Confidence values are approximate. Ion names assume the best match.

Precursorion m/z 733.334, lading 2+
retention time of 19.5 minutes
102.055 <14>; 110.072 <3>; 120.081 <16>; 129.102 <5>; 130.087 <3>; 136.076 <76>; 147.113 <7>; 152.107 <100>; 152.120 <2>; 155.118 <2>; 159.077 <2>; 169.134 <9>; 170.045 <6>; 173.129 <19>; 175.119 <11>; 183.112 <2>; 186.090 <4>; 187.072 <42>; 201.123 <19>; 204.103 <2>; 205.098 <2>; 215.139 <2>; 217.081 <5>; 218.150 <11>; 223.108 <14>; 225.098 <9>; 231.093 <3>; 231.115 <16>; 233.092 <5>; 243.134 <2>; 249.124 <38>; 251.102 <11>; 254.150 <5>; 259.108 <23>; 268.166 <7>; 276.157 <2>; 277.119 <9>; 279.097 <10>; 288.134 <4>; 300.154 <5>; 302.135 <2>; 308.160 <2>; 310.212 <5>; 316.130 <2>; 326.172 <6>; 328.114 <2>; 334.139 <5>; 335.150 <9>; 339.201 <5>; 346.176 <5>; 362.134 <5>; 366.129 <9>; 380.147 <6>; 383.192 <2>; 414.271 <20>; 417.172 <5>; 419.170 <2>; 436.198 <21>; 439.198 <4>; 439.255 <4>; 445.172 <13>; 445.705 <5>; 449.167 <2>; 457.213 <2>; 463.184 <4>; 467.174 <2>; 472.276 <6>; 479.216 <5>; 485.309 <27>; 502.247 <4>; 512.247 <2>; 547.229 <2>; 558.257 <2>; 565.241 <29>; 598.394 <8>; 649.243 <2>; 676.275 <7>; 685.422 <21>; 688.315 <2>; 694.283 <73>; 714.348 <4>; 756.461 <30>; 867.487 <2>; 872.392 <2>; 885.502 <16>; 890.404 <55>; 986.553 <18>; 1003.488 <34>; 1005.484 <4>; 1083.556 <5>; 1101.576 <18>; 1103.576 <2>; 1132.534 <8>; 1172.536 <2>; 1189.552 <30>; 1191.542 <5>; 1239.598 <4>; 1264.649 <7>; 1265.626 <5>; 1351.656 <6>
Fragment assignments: 175.119 y1 | 335.150 y2 | 436.198 y3 | 565.241 y4 | 694.283 y5 | 890.404 y6 | 445.705 y6(2+) | 1003.488 y7 | 502.247 y7(2+) | 1132.534 y8 | 1189.552 y9 | 277.119 b2 | 334.139 b3 | 463.184 b4 | 419.170 y3-NH3 | 547.229 y4-H2O | 676.275 y5-H2O | 872.392 y6-H2O | 1172.536 y9-NH3 | 259.108 b2-H2O | 316.130 b3-H2O | 445.172 b4-H2O | 558.257 b5-H2O | 102.055 a1 | 249.124 a2 | 300.154 internal GEL | 439.255 internal ELK(+68.03) | 120.081 imm. F
Possible peptides: {"EFGELK(+68.03)EETC(+57.02)R": 0.99}
Modified residues: crotonylation on K6 and carbamidomethylation on C10 | Formula: C62H96N16O23S | Calculated monoisotopic mass: 1464.6555 Da | Share of listed intensity explained: 38% | Cleavages seen: 9 of 10 | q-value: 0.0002 | Precursor neutral mass: 1464.653 Da

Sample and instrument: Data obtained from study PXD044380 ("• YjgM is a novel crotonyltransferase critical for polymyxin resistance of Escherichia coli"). Organism(s): Escherichia coli. Digestion: trypsin. Measured on Q Exactive (HCD).